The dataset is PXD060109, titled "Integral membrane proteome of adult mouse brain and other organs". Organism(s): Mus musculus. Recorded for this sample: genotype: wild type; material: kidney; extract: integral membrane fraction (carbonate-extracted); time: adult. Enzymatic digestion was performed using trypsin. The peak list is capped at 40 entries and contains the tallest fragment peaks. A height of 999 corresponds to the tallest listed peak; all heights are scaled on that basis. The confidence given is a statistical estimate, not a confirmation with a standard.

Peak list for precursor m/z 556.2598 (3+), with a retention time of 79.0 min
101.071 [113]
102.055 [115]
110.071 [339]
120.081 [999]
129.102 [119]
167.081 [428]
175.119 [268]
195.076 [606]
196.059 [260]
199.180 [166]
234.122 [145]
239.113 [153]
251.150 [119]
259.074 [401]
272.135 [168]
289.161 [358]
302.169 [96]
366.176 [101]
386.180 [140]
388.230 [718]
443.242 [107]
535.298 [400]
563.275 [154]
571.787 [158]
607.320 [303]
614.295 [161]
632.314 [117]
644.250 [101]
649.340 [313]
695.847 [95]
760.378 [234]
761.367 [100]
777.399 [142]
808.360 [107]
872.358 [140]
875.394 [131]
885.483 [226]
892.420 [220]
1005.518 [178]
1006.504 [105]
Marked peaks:
y1: 175.119
y2: 289.161
y3: 388.230
y4: 535.298
y5: 649.340
y6: 777.399
y7: 892.420
y8: 1005.518
y9^2: 571.787
y11^2: 695.847
y2-NH3: 272.135
y5-NH3: 632.314
y6-NH3: 760.378
y7-NH3: 875.394
y9-NH3^2: 563.275
b2-H2O: 259.074
b5-H2O: 644.250
b7-H2O: 872.358
a1: 102.055
int TH: 239.113
int HL: 251.150
int HLD: 366.176
int FTH: 386.180
imm. Q: 101.071
imm. H: 110.071
imm. F: 120.081
Likeliest peptide: EM[Oxidation]FTHLDQNFVNR
Probability correct: 99%
Alternatives: none found
Formula: C72H107N21O23S | Theoretical neutral mass: 1665.7569 Da | Intensity explained: 69% | Bonds covered: 10 of 12 | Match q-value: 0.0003 | Protein: Cytochrome P450 2J5 (Cyp2j5, O54749) | Protein positions: 99-111 | Species: Mus musculus | Observed mass: 1665.758 Da | Residues the ladder does not order: E1-M2, F3-T4